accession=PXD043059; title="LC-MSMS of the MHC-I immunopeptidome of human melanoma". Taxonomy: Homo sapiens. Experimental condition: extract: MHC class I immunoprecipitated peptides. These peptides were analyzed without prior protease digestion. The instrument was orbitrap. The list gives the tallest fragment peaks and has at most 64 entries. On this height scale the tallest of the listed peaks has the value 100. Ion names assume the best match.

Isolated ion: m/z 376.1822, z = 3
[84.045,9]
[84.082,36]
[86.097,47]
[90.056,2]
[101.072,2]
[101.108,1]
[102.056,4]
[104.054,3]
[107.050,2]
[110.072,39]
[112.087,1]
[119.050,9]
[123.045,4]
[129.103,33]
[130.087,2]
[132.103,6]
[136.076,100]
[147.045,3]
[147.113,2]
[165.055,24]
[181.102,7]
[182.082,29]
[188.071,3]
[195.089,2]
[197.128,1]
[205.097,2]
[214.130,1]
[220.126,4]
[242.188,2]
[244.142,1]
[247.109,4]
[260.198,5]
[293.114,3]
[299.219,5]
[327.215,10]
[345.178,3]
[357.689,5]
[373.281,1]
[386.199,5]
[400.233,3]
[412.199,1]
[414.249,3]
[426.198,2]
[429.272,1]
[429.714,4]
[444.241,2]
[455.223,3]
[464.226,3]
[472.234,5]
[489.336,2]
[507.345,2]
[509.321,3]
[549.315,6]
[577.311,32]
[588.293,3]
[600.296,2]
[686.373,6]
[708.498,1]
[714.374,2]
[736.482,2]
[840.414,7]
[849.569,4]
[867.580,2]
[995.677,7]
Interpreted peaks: imm. Y 136.076; imm. L/I 86.097; imm. H 110.072; b5 577.311; y1 182.082; b8-H2O 840.414; a6 686.373; a5 549.315; b7++ 386.199; b6++ 357.689; b8++ 429.714; b4 414.249; b9-H2O++ 464.226; b6 714.374; int HG 195.089; b2 244.142; imm. R-NH3 112.087
First choice: RSLGYHGSSY [confident]
Mods: none | Formula: C49H71N15O16 | Calculated monoisotopic mass: 1125.5203 Da | Mass error: +3.9 ppm | Explained intensity: 55% | Cleavages seen: 7 of 9 | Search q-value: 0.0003 | Protein match: Nuclear receptor corepressor 2 (NCOR2, Q9Y618) | Organism: Homo sapiens | Stretches of unproven order: R1-S2, L3-G4